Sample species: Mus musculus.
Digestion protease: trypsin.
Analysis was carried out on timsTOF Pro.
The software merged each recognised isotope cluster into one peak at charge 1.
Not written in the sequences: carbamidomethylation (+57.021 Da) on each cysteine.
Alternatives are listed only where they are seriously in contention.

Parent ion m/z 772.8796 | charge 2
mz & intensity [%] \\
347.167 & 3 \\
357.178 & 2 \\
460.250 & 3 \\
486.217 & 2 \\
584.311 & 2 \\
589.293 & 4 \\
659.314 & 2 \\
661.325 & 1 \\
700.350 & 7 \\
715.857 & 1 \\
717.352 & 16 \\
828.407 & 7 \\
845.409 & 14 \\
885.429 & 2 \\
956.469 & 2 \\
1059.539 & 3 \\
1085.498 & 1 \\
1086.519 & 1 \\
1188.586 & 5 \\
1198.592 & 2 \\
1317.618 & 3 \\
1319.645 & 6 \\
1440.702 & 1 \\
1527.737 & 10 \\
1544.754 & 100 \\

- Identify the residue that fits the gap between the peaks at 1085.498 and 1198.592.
  The residue matching the gap of 113.094 is leucine or isoleucine (L/I), residue mass 113.084.

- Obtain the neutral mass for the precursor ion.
  Neutral mass: 1543.745 Da; formula: (m/z − 1.00728) × 2.

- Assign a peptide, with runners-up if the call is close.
  NLEEK[hydroxyisobutyryl]QGAEIDGR (fairly confident, 90%)

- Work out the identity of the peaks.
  {"y3": 347.167, "b3": 357.178, "y4": 460.250, "b4": 486.217, "y5": 589.293, "y11++": 659.314, "b5": 700.350, "y12++": 715.857, "y7": 717.352, "b6": 828.407, "y8": 845.409, "b7": 885.429, "b8": 956.469, "y9": 1059.539, "b9": 1085.498, "y10": 1188.586, "b10": 1198.592, "y11": 1317.618, "parent": 1544.754}

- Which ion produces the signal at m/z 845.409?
  mz=845.409; ion=y8; description=the last 8 residues (QGAEIDGR), charge 1+

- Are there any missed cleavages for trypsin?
  Missed sites: 0.